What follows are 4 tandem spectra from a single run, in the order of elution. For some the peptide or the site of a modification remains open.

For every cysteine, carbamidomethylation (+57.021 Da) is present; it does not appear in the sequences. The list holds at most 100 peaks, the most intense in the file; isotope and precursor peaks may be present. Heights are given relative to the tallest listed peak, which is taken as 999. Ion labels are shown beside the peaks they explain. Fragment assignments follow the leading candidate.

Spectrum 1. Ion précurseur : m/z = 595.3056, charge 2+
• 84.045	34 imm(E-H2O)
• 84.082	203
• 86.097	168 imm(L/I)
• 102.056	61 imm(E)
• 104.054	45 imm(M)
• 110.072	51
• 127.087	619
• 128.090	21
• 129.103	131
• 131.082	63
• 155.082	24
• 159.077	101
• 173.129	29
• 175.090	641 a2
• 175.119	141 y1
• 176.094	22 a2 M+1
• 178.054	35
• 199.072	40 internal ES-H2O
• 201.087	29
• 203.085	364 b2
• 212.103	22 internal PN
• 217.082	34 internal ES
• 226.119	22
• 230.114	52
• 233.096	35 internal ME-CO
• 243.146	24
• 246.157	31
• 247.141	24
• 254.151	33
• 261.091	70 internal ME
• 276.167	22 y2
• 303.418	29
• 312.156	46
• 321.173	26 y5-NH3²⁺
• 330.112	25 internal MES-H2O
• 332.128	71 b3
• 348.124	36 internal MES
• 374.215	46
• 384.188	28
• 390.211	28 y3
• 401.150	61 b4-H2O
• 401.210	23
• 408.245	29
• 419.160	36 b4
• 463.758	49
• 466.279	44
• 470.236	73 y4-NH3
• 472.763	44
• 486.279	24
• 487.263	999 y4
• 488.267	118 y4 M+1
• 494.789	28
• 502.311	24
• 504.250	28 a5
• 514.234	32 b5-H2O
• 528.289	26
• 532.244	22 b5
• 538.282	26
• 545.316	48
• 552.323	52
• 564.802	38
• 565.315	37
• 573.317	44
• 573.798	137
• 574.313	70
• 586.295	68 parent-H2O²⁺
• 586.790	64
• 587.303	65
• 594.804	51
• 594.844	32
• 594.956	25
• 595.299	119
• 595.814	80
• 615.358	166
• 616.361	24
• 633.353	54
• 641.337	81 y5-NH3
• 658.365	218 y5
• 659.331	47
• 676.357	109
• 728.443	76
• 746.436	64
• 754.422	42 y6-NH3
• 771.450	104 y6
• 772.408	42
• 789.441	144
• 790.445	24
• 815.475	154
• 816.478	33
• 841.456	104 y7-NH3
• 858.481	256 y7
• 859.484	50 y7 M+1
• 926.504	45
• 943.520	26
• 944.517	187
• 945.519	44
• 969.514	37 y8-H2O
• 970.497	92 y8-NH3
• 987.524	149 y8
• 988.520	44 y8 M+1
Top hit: AMESLK[Carbamyl]PNTR
Match confidence: high, 90%
Protein: Cytochrome c-554 (cycA, A0A0S4KP21) | Location: 53-62

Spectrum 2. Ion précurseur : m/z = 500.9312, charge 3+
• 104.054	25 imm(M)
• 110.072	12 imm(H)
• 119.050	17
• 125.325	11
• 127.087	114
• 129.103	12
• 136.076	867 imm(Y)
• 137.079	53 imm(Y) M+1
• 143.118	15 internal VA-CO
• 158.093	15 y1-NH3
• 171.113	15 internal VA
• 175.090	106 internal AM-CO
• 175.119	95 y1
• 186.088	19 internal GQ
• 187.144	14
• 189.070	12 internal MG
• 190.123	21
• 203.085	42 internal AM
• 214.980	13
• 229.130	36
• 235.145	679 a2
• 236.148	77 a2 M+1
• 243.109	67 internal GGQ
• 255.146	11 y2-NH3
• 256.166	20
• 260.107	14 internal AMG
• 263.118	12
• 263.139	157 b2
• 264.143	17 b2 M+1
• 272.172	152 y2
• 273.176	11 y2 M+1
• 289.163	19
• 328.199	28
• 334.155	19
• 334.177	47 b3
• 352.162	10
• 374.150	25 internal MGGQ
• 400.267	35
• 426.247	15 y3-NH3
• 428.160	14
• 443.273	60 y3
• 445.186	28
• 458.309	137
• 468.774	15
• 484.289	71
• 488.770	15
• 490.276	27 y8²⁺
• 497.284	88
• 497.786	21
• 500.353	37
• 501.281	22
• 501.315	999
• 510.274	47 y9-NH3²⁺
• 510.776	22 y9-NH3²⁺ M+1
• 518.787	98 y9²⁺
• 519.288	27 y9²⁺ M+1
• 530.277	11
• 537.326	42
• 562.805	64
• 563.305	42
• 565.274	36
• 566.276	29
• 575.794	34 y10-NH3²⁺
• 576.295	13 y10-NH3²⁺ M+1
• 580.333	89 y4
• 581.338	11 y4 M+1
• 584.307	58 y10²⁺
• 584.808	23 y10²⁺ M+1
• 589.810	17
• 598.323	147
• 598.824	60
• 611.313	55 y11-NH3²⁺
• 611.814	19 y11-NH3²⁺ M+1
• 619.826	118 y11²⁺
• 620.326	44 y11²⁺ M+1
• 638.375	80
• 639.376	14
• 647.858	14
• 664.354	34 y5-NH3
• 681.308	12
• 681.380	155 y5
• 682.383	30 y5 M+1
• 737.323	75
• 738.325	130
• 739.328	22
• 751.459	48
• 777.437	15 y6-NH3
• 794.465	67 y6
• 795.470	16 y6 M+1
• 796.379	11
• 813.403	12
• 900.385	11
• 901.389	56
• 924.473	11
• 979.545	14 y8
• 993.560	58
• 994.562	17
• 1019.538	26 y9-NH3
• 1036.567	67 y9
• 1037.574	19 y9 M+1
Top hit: YVAMGGQITHK[Carbamyl]PR
Match confidence: high, 90%
Protein: Putative Nitrite oxidoreductase, cytochrome c containing membrane subunit (NITINOP_3335, A0A0S4KV82) | Location: 334-346

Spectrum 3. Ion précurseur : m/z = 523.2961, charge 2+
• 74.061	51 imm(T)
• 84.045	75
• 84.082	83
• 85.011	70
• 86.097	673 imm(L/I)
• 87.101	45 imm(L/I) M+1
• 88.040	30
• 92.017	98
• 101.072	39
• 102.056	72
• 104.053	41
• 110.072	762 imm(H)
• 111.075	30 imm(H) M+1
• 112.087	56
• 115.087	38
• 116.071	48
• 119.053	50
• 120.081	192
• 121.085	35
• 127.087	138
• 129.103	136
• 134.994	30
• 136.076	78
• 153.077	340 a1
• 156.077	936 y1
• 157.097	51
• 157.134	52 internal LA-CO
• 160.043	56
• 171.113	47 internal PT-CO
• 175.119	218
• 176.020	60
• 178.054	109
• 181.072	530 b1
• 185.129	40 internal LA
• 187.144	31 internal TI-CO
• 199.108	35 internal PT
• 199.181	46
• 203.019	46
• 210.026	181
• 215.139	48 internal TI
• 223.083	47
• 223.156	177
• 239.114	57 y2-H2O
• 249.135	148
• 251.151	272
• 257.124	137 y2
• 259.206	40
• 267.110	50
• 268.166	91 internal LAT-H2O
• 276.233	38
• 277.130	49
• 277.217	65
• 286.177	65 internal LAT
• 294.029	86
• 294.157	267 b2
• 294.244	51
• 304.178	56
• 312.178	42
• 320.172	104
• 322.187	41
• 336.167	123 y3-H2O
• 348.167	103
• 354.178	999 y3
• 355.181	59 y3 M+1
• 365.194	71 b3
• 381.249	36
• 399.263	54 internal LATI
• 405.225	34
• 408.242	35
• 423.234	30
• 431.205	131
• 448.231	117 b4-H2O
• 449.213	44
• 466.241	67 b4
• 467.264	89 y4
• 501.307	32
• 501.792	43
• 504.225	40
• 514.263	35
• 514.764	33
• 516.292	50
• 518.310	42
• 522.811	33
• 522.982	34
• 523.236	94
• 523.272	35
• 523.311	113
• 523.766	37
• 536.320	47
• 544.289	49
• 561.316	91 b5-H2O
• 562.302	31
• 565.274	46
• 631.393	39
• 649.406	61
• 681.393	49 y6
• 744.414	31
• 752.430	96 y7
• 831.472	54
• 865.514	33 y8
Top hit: [Carbamyl]-HLATIIPTH
Match confidence: high, 90%
Protein: Uncharacterized protein (NITINOP_1484, A0A0S4KVQ9) | Location: 326-334

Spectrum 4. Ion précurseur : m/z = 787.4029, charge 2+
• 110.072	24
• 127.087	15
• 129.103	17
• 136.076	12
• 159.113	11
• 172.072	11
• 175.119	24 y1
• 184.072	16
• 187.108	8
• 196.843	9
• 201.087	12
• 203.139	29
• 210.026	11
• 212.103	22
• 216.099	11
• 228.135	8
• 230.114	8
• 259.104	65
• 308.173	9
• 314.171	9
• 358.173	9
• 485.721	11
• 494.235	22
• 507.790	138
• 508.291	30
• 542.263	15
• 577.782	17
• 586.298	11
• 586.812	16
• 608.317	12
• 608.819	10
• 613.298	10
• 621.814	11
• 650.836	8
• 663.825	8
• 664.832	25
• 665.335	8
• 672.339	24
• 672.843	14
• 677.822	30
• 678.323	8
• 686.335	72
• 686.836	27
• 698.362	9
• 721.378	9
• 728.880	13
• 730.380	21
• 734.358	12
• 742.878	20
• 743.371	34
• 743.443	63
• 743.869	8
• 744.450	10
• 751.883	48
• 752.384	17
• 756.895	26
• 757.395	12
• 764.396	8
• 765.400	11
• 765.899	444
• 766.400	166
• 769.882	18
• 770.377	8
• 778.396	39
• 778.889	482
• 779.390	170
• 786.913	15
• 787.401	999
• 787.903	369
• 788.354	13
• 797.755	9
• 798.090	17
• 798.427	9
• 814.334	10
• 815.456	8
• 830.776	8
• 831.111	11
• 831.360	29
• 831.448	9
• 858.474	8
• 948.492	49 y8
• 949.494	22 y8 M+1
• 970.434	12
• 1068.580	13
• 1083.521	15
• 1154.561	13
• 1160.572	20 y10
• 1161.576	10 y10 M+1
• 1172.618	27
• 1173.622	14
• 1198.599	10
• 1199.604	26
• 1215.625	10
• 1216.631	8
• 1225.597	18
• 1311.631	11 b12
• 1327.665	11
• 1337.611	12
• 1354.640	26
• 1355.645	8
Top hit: LANNPDPSQLFNSR picked at isotope +1
Match confidence: moderate, 70%

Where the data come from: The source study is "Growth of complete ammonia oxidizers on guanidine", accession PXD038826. The sample was sourced from Candidatus Nitrospira inopinata. For digestion, trypsin was used. Instrument used: Q Exactive HF. Fragmentation used: HCD.